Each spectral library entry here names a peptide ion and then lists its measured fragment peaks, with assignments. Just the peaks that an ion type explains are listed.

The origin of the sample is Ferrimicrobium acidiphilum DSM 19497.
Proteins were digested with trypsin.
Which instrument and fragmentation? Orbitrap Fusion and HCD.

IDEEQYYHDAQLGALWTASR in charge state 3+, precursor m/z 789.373
1633.711, 9% b14;
1392.568, 30% b11;
1288.668, 8% y12;
1264.513, 17% b10;
1173.636, 60% y11;
1127.514, 57% y19^2+ iso1;
1127.014, 32% y19^2+;
1118.508, 12% y19-NH3^2+;
1102.597, 8% y10;
1070.001, 32% y18^2+ iso1;
1069.499, 19% y18^2+;
1005.484, 18% y17^2+ iso1;
1004.977, 10% y17^2+;
974.542, 36% y9;
940.957, 13% y16^2+ iso1;
940.460, 10% y16^2+;
931.951, 12% y16-NH3^2+;
861.458, 100% y8;
804.435, 26% y7;
781.842, 12% b13^2+;
778.322, 8% b6;
733.399, 31% y6;
713.369, 8% y13^2+;
696.790, 23% b11^2+;
620.315, 75% y5;
434.236, 30% y4;
333.189, 8% y3;
229.118, 21% b2;
201.123, 9% a2
ID confidence: almost certain

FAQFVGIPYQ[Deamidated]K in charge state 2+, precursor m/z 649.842
1151.612, 7% y10;
1080.574, 16% y9;
1063.549, 11% y9-NH3;
952.515, 58% y8;
805.446, 49% y7;
763.416, 3% b7;
746.395, 1% b7-NH3;
706.378, 67% y6;
593.309, 4% b5;
576.287, 2% b5-NH3;
565.313, 4% a5;
540.792, 3% y9^2+;
536.272, 100% y4;
518.261, 4% y4-H2O;
494.240, 12% b4;
466.245, 6% a4;
446.240, 3% internal-AQFV;
439.218, 3% y3;
390.166, 7% internal-PYQ[Deamidated];
375.206, 2% internal-QFV;
347.171, 30% b3;
319.176, 2% a3;
304.167, 1% internal-FVG;
276.157, 4% y2;
276.133, 4% internal-QF;
261.123, 2% internal-PY;
258.145, 2% y2-H2O;
248.139, 5% internal-QF-CO;
247.144, 2% internal-FV;
219.112, 15% b2;
200.102, 6% internal-AQ;
191.117, 16% a2;
147.112, 3% y1;
120.080, 16% immonium F
ID confidence: almost certain

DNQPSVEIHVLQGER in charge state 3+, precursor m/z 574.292
1080.573, 8% y9;
951.537, 9% y8;
838.450, 19% y7;
737.889, 20% y13-NH3^2+;
701.395, 8% y6;
682.371, 100% y12^2+;
633.846, 14% y11^2+;
602.331, 11% y5;
590.333, 7% y10^2+;
540.789, 10% y9^2+;
419.731, 7% y7^2+;
413.203, 6% internal-PSVE;
358.137, 9% b3;
230.077, 16% b2;
175.118, 5% y1
ID confidence: almost certain